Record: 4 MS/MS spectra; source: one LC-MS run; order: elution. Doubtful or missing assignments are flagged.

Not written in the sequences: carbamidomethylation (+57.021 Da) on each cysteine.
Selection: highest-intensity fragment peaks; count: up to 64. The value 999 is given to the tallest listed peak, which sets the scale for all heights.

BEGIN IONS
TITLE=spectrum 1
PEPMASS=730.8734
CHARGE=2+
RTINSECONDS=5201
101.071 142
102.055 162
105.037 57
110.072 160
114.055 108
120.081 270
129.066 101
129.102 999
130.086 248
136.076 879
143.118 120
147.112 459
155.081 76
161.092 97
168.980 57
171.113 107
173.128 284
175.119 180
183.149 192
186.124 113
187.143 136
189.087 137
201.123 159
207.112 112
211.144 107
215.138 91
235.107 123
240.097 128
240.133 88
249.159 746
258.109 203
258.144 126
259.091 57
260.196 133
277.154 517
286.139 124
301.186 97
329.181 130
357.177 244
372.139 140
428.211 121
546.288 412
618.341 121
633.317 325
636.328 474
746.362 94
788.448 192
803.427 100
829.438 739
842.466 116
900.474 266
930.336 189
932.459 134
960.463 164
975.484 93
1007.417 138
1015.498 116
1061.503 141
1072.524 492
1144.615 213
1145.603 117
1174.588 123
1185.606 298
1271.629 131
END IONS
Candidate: TSPLEEEEREIK via the M+1 peak
Reliability: 0.99
Alternative assignments: none found
Calculated mass: 1458.7202 Da
Neutral mass: 1459.732 Da (M+1 peak)
Peak identities: y_1-H2O 129.10 | y_10++ 636.33 | y_1 147.11 | y_1-NH3 130.09 | imm(E) 102.06 | y_8 1061.50 | b_2 189.09 | y_7 932.46 | y_2 260.20 | y_10 1271.63 | a_3 258.14 | b_3 286.14 | y_9 1174.59 | y_6 803.43 | a_2 161.09

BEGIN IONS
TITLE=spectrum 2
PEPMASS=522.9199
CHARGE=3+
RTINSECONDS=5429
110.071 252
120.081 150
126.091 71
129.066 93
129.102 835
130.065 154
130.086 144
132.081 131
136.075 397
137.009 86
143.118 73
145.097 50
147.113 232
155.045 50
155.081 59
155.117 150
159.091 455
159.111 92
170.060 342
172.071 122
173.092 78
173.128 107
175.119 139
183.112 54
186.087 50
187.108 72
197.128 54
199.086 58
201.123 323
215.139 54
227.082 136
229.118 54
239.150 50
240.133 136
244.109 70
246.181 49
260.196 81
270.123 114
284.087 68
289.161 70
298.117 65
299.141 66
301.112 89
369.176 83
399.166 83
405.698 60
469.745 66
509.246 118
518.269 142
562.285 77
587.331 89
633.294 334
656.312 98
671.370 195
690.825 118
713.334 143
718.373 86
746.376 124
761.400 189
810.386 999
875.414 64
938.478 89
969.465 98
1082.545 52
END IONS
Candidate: WGAEGQKPGFGYGGR
Reliability: 0.99
Alternative assignments: none found
Calculated mass: 1565.7375 Da
Mass error: +0.2 ppm
Neutral mass: 1565.738 Da
Peak identities: y_8 810.39 | imm(W) 159.09 | imm(Y) 136.08 | imm(F) 120.08 | y_7 713.33 | y_1 175.12 | y_5 509.25 | y_14++ 690.83 | y_6 656.31 | y_9 938.48 | y_11++ 562.29 | y_3 289.16 | b_2 244.11 | y_9++ 469.75 | y_8++ 405.70

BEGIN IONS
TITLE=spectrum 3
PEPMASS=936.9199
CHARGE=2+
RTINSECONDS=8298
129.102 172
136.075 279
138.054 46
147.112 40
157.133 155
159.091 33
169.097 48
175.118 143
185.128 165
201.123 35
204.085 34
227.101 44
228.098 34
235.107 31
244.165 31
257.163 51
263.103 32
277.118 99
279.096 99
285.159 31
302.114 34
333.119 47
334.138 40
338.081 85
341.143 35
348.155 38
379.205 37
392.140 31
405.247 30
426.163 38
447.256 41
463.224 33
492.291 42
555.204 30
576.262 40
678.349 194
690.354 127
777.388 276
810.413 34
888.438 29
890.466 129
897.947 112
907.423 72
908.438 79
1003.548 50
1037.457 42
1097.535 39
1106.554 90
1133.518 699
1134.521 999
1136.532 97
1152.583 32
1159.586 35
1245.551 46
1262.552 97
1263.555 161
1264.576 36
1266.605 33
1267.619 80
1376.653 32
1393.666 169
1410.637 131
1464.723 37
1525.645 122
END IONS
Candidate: ALYDFEPEN[+0.9840]DGELGFR
Reliability: 0.40
Alternative assignments: none found
Neutral mass: 1871.825 Da
Peak identities: y_10 1134.52 | imm(Y) 136.08 | y_6 678.35 | b_2 185.13 | y_11 1263.56 | a_2 157.13 | y_1 175.12 | y_12 1410.64 | y_13 1525.65 | internal YD 279.10 | internal FE 277.12 | y_11-H2O 1245.55 | internal EP 227.10 | y_4 492.29 | y_9 1037.46 | internal YDF 426.16 | y_3 379.21 | b_4 463.22 | internal DF 263.10 | internal DF-CO 235.11

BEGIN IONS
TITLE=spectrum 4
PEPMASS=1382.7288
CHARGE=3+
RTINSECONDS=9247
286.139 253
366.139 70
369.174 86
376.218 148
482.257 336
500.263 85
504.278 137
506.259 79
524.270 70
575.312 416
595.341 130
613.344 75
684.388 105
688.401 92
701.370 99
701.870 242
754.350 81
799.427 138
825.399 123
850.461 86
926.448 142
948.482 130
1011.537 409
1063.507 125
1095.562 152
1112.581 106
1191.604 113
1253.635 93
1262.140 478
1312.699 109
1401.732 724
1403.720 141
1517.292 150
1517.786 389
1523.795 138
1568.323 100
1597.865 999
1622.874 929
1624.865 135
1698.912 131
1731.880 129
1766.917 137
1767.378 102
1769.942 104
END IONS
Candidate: DGILTLANNVTPAKDVPPLSETEATPVPIKDMEIAQTQK via the M+1 peak
Reliability: 0.99
Alternative assignments: none found
Calculated mass: 4144.1613 Da
Neutral mass: 4145.165 Da (M+1 peak)
Peak identities: y_14 1597.87 | b_16 1622.87 | y_12 1401.73 | y_23++ 1262.14 | y_5 575.31 | b_10 1011.54 | y_28++ 13C 1517.79 | b_5-H2O 482.26 | b_3 286.14 | y_12++ 13C 701.87 | b_11-NH3 1095.56 | y_28++ 1517.29 | y_3 376.22 | y_14++ 799.43 | b_15 1523.80 | y_33++ 1766.92 | y_4 504.28 | y_15 1698.91 | y_8 948.48 | b_6-H2O 595.34 | y_9 1063.51 | y_10 1191.60 | b_11 1112.58 | b_7 684.39 | y_16 1769.94 | y_12++ 701.37 | y_23-NH3++ 1253.64 | y_6 688.40 | b_5 500.26 | b_6 613.34 | internal PPLSE 524.27

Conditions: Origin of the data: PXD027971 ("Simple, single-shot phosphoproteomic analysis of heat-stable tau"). The study covers Macaca mulatta and Rattus norvegicus. Sample conditions: material: dorsolateral prefrontal cortex; time: 28.6 years of age; age group: aged; extract: heat-stable fraction, total lysate (unenriched). Protease used: trypsin. For these measurements the instrument was Q Exactive.